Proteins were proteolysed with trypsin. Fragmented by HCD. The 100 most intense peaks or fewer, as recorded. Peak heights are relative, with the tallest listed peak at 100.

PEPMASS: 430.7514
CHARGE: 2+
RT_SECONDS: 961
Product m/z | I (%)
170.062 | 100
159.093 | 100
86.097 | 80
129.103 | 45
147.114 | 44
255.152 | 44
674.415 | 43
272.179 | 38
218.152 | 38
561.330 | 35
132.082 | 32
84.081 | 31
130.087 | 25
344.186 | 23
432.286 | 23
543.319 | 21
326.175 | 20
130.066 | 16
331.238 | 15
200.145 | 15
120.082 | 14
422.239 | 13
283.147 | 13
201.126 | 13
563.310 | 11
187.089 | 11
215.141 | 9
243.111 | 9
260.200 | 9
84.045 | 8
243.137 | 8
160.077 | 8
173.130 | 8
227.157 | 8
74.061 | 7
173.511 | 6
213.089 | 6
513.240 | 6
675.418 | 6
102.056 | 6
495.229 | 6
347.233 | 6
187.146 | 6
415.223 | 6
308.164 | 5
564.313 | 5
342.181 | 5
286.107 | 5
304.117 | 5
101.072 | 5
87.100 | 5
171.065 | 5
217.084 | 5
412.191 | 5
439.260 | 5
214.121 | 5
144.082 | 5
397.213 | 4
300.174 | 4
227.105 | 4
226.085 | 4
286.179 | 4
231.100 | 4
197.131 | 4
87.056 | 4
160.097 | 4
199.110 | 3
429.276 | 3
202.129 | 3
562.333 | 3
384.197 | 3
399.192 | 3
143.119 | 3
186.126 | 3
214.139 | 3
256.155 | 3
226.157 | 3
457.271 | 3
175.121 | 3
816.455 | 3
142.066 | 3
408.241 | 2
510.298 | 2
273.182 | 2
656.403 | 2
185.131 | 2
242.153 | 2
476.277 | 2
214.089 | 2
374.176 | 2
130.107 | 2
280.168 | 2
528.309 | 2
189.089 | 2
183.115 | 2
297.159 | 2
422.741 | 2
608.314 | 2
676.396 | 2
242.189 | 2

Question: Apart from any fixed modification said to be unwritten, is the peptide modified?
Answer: Nope.

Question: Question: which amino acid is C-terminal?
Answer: Lysine (K)

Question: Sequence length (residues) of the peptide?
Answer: Residues: 7.

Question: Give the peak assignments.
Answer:
mz,ion
147.114,y1
218.152,y2
331.238,y3
561.330,y5
674.415,y6
300.174,b2
129.103,y1-18
130.087,y1-17
201.126,y2-17
543.319,y5-18
656.403,y6-18
272.179,a2
422.239,precursor-17^2
185.131,internal LA
187.146,internal TL-28
197.131,internal TL-18
213.089,internal ET-18
215.141,internal TL
231.100,internal ET
243.137,internal LE
286.179,internal TLA
326.175,internal LET-18
344.186,internal LET
415.223,internal ETLA
457.271,internal LETL
74.061,Imm-T
84.045,Imm-E-18
84.081,Imm-K-17
86.097,Imm-L/I
102.056,Imm-E
159.093,Imm-W
87.100,Imm-L/I iso1
130.107,y1-18 iso1
160.097,Imm-W iso1
202.129,y2-17 iso1
273.182,a2 iso1
422.741,precursor-17^2 iso1
562.333,y5 iso1
675.418,y6 iso1

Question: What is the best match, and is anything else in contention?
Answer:
  WLETLAK: confident, 99%

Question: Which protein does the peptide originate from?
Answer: Pentafunctional AROM polypeptide (ARO1, P08566), residues 174 to 180.